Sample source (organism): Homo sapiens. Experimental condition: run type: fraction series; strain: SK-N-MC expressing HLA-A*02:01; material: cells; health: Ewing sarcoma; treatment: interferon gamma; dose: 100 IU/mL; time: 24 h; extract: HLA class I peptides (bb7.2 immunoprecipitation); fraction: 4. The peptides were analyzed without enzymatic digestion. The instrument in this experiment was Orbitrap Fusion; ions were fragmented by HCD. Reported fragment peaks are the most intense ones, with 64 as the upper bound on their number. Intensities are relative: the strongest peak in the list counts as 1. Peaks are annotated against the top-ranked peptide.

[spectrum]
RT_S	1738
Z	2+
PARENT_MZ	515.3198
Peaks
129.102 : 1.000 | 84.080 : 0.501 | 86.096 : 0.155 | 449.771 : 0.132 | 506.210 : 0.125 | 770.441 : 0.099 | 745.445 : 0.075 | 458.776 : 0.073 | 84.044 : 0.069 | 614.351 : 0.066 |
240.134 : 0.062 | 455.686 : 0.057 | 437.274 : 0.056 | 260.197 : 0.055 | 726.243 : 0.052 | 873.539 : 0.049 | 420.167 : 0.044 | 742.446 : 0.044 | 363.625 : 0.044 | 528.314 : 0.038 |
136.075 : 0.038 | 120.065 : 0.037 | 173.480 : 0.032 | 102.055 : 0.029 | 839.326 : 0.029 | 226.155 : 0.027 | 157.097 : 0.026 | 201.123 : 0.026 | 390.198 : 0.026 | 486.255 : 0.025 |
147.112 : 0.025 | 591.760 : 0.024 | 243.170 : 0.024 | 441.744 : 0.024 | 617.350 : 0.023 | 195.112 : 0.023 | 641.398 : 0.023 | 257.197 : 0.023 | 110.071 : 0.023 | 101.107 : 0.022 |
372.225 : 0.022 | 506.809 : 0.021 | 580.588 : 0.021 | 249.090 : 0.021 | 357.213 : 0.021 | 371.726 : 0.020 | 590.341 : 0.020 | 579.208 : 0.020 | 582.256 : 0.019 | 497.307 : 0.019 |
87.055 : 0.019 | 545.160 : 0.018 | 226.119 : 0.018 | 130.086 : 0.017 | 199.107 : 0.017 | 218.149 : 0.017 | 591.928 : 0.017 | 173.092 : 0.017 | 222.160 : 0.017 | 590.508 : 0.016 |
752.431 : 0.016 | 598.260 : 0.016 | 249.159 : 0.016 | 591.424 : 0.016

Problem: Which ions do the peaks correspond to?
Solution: a2 at 129.102, Imm-K-NH3 at 84.080, Imm-L/I at 86.096, b8^2+ at 449.771, b7 at 770.441, y6 at 745.445, Imm-E-H2O at 84.044, y7^2+ at 437.274, y2 at 260.197, y7 at 873.539, a7 at 742.446, b5 at 528.314, Imm-E at 102.055, b2 at 157.097, int(KDIE) at 486.255, y2-NH3 at 243.170, y5 at 617.350, b6 at 641.398, a3 at 257.197, Imm-K at 101.107, int(KKD) at 372.225, precursor-NH3^2+ at 506.809, int(KDI) at 357.213, b7-H2O at 752.431

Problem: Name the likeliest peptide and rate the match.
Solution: GVKKDIEKL (99%)

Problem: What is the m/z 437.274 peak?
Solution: The ion y7^2+ accounts for m/z 437.274: the last 7 residues (KKDIEKL), charge 2+.

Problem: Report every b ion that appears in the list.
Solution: b2, b5, b6, b7 and b8.

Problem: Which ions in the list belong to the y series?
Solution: y2, y5, y6 and y7.